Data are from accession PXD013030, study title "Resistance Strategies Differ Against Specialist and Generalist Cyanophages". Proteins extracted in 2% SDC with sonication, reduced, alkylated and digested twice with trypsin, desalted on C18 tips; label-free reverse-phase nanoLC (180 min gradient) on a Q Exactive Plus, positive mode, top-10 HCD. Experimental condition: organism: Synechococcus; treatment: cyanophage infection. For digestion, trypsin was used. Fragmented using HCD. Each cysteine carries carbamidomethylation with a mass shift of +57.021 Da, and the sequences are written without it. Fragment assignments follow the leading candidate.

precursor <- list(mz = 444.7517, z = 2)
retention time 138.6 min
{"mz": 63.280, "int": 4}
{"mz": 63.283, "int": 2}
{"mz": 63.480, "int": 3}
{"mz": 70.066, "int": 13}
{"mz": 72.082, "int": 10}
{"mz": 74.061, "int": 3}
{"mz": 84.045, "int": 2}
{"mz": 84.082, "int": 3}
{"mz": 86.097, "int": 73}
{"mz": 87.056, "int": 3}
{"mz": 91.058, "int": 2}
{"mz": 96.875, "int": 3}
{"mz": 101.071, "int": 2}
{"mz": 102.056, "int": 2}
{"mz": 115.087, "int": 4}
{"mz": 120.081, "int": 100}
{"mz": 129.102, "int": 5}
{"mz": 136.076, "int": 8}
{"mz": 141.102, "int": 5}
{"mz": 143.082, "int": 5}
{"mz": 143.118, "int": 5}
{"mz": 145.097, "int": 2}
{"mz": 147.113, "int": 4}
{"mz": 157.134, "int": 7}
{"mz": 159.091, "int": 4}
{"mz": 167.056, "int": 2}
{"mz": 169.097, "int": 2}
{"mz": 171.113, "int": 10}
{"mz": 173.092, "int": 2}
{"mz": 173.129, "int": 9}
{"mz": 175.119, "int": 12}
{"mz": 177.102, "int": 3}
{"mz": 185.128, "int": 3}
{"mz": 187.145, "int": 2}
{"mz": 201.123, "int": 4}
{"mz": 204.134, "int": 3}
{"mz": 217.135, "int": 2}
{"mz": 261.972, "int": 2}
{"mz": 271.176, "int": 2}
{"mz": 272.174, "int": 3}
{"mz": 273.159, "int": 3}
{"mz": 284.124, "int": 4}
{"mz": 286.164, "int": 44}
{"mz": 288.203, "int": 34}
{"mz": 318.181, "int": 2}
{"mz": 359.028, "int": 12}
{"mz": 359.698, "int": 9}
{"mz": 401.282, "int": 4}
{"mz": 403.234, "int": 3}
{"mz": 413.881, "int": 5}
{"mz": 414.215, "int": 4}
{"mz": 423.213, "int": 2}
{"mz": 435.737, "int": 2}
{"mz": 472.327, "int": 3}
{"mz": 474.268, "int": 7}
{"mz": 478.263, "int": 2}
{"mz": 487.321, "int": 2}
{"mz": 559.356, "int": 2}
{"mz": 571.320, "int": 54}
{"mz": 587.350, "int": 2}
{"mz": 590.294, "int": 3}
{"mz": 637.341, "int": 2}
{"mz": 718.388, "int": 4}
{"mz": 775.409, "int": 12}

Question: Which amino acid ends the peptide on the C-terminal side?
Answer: Arginine [R].

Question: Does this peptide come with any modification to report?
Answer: No modifications to list.

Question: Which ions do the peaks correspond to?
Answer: 175.12 is y1+ +R; 288.20 is y2+ +L; 403.23 is y3+ +D; 474.27 is y4+ +A; 571.32 is y5+ +P; 286.16 is y5++; 718.39 is y6+ +F; 359.70 is y6++; 775.41 is y7+ +G; 171.11 is b2+ +LG; 318.18 is b3+ +F; 271.18 is y2-NH3+; 143.12 is a2+; 141.10 is internal PA-CO; 169.10 is internal PA; 284.12 is internal PAD; 70.07 is imm. P; 86.10 is imm. L/I; 120.08 is imm. F

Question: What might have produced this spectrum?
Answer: LGFPADLR
Match confidence: 0.99

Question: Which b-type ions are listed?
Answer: b2 and b3.